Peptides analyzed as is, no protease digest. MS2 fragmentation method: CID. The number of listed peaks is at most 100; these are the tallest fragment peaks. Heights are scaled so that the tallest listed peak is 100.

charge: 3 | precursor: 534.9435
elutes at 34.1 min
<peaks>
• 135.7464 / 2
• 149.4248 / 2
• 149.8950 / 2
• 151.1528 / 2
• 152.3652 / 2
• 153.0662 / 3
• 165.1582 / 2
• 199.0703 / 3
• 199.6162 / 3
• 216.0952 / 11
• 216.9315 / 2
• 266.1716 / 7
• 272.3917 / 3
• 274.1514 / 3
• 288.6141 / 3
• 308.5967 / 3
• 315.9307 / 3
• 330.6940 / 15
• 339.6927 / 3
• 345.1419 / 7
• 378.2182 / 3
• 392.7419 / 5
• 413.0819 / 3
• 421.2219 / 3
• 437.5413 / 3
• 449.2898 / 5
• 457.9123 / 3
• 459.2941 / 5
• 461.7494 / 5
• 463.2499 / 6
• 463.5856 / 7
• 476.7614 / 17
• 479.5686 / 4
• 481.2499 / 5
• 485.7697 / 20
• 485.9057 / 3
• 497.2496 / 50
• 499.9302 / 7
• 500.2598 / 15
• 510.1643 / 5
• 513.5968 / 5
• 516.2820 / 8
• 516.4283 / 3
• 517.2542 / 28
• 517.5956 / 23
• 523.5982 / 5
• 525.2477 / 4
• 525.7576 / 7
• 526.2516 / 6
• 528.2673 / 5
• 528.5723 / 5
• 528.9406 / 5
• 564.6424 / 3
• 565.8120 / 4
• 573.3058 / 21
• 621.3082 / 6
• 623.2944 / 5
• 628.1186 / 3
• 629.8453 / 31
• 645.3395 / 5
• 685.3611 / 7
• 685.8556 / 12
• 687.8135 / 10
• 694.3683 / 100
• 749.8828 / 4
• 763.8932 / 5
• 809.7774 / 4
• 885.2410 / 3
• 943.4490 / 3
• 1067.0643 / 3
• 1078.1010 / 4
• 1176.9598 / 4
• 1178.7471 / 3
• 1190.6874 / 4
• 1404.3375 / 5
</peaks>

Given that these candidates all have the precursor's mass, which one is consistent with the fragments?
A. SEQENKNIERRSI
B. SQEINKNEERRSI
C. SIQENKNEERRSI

The answer is B.

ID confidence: near certain, 99%
Peak labels:
199.0703 b2-NH3
216.0952 b2
266.1716 y4++
330.6940 y5++
345.1419 b3
463.2499 y11+++
463.5856 y11+++ 13C
516.2820 y8++
528.9406 precursor-H2O+++
573.3058 y9++
629.8453 y10++
685.3611 y11-H2O++
685.8556 y11-NH3++
694.3683 y11++
749.8828 y12-NH3++
943.4490 b8